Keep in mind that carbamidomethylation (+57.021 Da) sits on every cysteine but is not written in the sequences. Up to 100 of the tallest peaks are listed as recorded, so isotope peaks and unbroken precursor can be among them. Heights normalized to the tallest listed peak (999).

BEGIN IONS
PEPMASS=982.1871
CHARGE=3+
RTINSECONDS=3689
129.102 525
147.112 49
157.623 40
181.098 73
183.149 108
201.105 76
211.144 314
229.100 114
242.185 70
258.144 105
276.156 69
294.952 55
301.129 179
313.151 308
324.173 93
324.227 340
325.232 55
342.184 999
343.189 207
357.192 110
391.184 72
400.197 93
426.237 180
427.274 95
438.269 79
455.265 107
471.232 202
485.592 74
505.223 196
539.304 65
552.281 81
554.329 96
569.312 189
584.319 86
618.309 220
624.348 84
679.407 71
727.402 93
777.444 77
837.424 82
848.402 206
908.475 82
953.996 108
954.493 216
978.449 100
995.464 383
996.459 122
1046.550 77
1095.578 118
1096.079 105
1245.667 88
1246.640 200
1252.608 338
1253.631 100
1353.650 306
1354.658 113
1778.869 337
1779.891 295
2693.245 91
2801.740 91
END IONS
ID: MPLLNWVALKPSQITGTVFTELNDEK
Chance of being right: 99%
Modified residues: none
Formula: C134H214N32O40S
Calculated monoisotopic mass: 2943.5416 Da
Precursor mass error: -0.7 ppm
Backbone bonds with an ion: 16 of 25
Protein's organism: Homo sapiens
Neutral mass: 2943.539 Da
Order taken from the database: M1-P2, V7-L9, P11-I14, G16-V18, T20-E21
Peak identities: 342.184 b3; 129.102 y1-H2O; 995.464 y8; 324.227 int(PLL); 1252.608 y11; 1778.869 y16; 211.144 int(PL); 313.151 int(PSQ); 1353.650 y12; 618.309 y5; 954.493 y17(2+) M+1; 343.189 b3 M+1; 848.402 y7; 471.232 int(NWVA); 505.223 y4; 569.312 b5; 426.237 int(PSQI); 301.129 int(NW); 996.459 y8 M+1; 1095.578 y20(2+); 229.100 b2; 1354.658 y12 M+1; 357.192 int(WVA); 953.996 y17(2+); 183.149 int(PL-CO); 455.265 b4; 258.144 y2-H2O; 1096.079 y20(2+) M+1; 978.449 y8-NH3; 427.274 a4; 324.173 b3-H2O; 400.197 int(NWV); 1245.667 y22(2+); 624.348 int(PLLNW); 908.475 b8-NH3; 837.424 b7-NH3; 552.281 b5-NH3; 438.269 int(PLLN); 201.105 a2; 391.184 y3; 242.185 int(LK); 276.156 y2; 325.232 int(PLL) M+1; 147.112 y1

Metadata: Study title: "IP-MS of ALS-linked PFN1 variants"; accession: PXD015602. The sample was sourced from Homo sapiens. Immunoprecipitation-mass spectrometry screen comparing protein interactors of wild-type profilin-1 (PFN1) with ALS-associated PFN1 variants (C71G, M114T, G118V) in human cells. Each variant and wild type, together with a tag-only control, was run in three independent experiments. Immunoprecipitates run briefly into a 4-20% gel, single band excised, reduced, alkylated, in-gel trypsin digested; nanoLC (C18AQ, 60 min gradient) on Q Exactive, positive ESI, top-10 DDA with HCD. Enzymatic digestion was performed using trypsin. Acquisition: HCD on Q Exactive.